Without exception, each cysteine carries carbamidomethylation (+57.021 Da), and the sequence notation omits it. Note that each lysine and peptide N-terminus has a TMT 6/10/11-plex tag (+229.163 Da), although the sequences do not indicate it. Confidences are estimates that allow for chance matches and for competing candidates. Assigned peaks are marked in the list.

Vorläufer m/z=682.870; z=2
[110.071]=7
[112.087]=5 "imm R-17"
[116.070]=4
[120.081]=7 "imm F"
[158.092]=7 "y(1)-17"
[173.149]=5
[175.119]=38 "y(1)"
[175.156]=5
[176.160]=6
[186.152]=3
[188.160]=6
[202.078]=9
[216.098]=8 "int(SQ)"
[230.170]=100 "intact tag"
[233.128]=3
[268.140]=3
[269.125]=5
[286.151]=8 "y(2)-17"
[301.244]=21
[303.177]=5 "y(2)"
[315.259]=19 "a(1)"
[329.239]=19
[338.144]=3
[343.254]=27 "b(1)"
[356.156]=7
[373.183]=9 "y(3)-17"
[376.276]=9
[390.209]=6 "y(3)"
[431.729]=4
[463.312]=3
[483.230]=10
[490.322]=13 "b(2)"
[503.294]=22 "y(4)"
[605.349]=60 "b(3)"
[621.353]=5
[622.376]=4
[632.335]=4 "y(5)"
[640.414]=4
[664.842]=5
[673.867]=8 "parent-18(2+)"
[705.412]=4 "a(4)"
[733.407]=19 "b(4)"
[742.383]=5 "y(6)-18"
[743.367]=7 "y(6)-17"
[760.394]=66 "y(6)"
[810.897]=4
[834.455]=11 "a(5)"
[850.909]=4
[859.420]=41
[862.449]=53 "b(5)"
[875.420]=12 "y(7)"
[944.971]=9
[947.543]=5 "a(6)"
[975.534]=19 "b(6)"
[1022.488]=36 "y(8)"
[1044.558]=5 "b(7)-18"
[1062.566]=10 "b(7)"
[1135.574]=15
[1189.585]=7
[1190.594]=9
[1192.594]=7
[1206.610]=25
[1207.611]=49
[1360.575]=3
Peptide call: LFDQELSQR, probability 0.99
Elemental formula: C57[13C]4H98N15[15N]O19
Backbone bonds with an ion: 8 of 8
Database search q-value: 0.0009
Precursor neutral mass: 1363.725 Da
Cleavage: one end was not made by the enzyme

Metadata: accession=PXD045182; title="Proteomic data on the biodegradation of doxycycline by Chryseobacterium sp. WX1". The sample under study is from Chryseobacterium sp. P567. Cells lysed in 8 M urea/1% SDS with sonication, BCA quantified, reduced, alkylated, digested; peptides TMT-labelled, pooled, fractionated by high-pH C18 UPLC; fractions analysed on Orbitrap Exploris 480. Conditions of this sample: strain: WX1; material: cells; time: 24 h; medium: doxycycline degradation medium. The peptides result from digestion with trypsin. MS instrument: Orbitrap Exploris 480 | fragmentation: HCD.